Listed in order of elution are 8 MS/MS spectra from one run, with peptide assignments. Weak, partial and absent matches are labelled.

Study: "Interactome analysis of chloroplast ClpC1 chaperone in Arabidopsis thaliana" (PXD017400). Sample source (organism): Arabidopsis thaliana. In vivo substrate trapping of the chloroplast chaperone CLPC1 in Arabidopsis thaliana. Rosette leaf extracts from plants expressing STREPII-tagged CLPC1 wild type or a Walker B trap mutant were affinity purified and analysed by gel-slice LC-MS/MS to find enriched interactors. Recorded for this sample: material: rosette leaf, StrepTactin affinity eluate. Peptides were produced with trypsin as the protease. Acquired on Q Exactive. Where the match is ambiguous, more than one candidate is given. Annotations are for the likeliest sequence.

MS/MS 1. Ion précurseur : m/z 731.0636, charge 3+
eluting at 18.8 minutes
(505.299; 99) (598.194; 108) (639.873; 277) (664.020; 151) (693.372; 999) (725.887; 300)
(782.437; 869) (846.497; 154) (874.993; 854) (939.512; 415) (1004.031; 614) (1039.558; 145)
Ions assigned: y11^2 = 639.873, y12^2 +D(+57.02) = 725.887, y13^2 +L = 782.437, y14^2 +K = 846.497, y15^2 +G = 874.993, y16^2 +E = 939.512, y17^2 +E = 1004.031, y18^2 +A = 1039.558, y18^3 = 693.372
Proposed sequence: LAEEGKLD(+57.02)PVVGRQPQIER
Conf.: 35%
Alternative assignments: another sequence or form 65%

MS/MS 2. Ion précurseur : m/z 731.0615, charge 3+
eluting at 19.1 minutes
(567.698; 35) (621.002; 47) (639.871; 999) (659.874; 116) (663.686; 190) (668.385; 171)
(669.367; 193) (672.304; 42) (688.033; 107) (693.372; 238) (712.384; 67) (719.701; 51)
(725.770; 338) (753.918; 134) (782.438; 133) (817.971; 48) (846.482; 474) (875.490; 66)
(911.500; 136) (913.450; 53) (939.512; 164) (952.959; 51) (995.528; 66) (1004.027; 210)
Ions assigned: y11^2 = 639.871, y13^2 +LD = 753.918, y14^2 +K = 817.971, y15^2 +G = 846.482, y16^2 +E(+57.02) = 939.512, y17^2 +E = 1004.027, y18^3 +A = 693.372, b8 = 913.450, y17-NH3^2 = 995.528
Proposed sequence: LAEE(+57.02)GKLDPVVGRQPQIER
Conf.: 35%
Alternative assignments: another sequence or form 65%

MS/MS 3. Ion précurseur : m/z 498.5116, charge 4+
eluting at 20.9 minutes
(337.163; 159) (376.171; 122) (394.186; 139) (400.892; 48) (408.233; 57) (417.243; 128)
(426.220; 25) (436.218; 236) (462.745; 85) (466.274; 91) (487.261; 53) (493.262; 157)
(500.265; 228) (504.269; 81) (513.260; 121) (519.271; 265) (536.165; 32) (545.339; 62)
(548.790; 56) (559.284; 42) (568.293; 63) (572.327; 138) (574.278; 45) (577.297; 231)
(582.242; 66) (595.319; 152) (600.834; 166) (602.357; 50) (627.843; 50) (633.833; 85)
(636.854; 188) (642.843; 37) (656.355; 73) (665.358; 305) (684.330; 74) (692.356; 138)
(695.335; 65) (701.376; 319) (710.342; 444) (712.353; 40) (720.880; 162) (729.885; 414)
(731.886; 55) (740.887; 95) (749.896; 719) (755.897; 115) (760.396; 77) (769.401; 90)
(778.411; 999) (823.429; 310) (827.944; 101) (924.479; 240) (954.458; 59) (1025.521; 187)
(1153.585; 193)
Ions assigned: y3 +ELR = 417.243, y4 +K(+57.02) = 602.357, y7^2 +ELE = 487.261, y9^2 +AR = 600.834, y9^3 = 400.892, y10^2 +E = 665.358, y11^2 +E = 729.885, y12^2 +P = 778.411, y12^3 = 519.271, y13^2 +V = 827.944, b3 +HAQ = 337.163, b10^2 = 574.278, b12^2 +LE = 695.335, y10-H2O^2 = 656.355, y11-H2O^2 = 720.880, y12-H2O^2 = 769.401
Proposed sequence: HAQVPEEARELEK(+57.02)ELR
Conf.: 60%
Alternative assignments: HAQVPEEARELE(+57.02)KELR 5%; another sequence or form 35%

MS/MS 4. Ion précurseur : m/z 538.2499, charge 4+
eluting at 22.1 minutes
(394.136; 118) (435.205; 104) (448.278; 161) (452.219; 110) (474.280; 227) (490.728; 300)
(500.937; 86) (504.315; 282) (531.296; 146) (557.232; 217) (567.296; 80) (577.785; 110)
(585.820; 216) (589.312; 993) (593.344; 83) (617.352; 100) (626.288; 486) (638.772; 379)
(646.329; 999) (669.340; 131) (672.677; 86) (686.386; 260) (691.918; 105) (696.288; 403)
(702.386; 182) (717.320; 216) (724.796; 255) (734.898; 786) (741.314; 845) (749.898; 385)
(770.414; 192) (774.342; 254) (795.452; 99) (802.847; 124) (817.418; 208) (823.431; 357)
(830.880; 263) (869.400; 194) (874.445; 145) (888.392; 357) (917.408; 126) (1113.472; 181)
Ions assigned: y3 +YNR = 452.219, y5 +SS = 626.288, y6 +D = 741.314, y7 +K = 869.400, y7^2 = 435.205, y9 +DE = 1113.472, y9^2 = 557.232, y10^2 +Y = 638.772, y11^2 +D(+57.02) = 724.796, b4 = 474.280, b5 +D = 589.312, b6 +L = 702.386, b7 +D(+57.02) = 874.445, y8-H2O^2 = 490.728
Proposed sequence: RIGFDLD(+57.02)YDEKDSSYNR
Conf.: 55%
Alternative assignments: RIGFD(+57.02)LDYDEKDSSYNR 10%; another sequence or form 35%

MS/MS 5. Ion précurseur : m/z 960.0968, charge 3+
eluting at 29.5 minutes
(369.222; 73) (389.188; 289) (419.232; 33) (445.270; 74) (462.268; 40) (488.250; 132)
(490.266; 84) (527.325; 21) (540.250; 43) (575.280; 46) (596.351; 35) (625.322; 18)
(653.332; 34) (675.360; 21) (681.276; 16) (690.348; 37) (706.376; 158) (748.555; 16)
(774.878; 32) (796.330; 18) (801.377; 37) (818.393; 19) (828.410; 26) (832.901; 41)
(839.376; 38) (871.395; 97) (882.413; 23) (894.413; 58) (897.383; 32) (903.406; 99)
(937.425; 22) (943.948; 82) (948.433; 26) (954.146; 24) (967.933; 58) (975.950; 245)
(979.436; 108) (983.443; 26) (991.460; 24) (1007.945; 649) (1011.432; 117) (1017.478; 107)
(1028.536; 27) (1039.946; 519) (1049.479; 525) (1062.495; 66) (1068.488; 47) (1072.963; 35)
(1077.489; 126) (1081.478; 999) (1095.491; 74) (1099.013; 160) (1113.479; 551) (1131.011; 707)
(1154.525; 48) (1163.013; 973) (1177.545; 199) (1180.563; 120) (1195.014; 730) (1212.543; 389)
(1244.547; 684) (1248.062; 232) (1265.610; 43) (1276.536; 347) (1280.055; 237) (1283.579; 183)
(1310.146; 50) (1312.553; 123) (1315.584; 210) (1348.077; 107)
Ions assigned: y14^2 = 903.406, y15^2 +E = 967.933, y16^2 +S = 1011.432, y17^2 +G = 1039.946, y18^2 +F = 1113.479, y19^2 +Y = 1195.014, y20^2 +Y = 1276.536, b5 = 490.266, b6 +Y = 653.332, b19^2 = 1068.488, y14-CH4SO^2 = 871.395, y16-CH4SO^2 = 979.436, y17-CH4SO^2 = 1007.945, y18-CH4SO^2 = 1081.478, y19-CH4SO^2 = 1163.013, y20-CH4SO^2 = 1244.547, b15-H2O^2 = 828.410, a5 = 462.268, LAAY internal = 419.232
Proposed sequence: ALAAYYFGSEEAMIRLDM(+15.99)SEFM(+31.99)ER
Conf.: 20%
Alternative assignments: ALAAYYFGSEEAM(+15.99)IRLDM(+31.99)SEFMER 10%; another sequence or form 70%

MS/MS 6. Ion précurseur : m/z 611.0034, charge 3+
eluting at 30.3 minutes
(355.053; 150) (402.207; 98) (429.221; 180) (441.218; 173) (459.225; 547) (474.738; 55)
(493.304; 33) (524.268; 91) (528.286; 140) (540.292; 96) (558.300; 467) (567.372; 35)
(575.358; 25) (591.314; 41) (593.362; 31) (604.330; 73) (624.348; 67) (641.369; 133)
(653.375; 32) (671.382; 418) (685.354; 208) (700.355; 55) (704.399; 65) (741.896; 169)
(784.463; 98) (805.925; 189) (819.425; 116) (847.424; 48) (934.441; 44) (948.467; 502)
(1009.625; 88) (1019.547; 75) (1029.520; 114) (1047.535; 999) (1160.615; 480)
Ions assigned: y4 = 402.207, y5 +G = 459.225, y6 +V = 558.300, y7 +L = 671.382, y8 +I = 784.463, b5 = 591.314, b6 +I = 704.399, b7 +D = 819.425, b8 +E = 948.467, b8^2 = 474.738, b9 +V = 1047.535, b9^2 = 524.268, b10 +I = 1160.615, y5-H2O = 441.218, y6-H2O = 540.292, y7-H2O = 653.375, b9-H2O = 1029.520, a9 = 1019.547
Proposed sequence: LSFKDIDEVILVGGST(-18.01)R
Conf.: 70%
Alternative assignments: LSFKDIDEVILVGGS(-18.01)TR 20%

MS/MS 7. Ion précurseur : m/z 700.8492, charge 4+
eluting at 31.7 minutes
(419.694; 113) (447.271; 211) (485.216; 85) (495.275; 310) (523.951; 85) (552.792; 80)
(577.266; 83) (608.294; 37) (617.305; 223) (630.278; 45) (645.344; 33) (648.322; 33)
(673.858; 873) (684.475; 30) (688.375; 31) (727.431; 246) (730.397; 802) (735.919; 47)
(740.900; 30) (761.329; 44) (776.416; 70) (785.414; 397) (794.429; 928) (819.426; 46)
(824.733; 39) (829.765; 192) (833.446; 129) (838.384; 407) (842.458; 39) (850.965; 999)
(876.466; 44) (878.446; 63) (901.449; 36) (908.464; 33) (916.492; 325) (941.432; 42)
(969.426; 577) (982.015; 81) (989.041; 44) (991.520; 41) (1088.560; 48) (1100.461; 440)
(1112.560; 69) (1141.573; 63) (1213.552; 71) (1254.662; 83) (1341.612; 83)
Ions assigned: y4 = 447.271, y7 +LTD = 776.416, y9^2 +GR = 495.275, y10^2 +D = 552.792, y11^2 +E = 617.305, y12^2 +L = 673.858, y13^2 +I = 730.397, y14^2 +Q = 794.429, y15^2 +L = 850.965, y16^2 +M = 916.492, y17^2 +M = 982.015, y19^2 +FN = 1112.560, b5 = 577.266, b7 +FN = 838.384, b7^2 = 419.694, b8 +M = 969.426, b8^2 = 485.216, b9 +M = 1100.461, b10 +L = 1213.552, b11 +Q = 1341.612, y6-H2O = 645.344, y14-H2O^2 = 785.414, y15-NH3^2 = 842.458, a8 = 941.432
Proposed sequence: (+57.02)-AHPDVFNMMLQILEDGRLTDSKGR
Conf.: 30%
Alternative assignments: AHPD(+57.02)VFNMMLQILEDGRLTDSKGR 20%; AH(+57.02)PDVFNMMLQILEDGRLTDSKGR 15%; another sequence or form 35%

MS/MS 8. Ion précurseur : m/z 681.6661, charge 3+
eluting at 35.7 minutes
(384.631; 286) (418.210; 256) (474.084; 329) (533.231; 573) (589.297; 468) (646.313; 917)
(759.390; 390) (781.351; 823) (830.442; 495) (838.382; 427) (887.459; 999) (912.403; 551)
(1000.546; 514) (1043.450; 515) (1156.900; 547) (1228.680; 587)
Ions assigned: y4 = 533.231, y5 +L = 646.313, y6 +I = 759.390, y7 +Q = 887.459, y8 +L = 1000.546, b7 = 781.351, b8 +M = 912.403, b9 +M = 1043.450
Proposed sequence: AHPDVFNMMLQILE(+57.02)DGR
Conf.: 25%
Alternative assignments: AHPDVFNMMLQILED(+57.02)GR 15%; another sequence or form 60%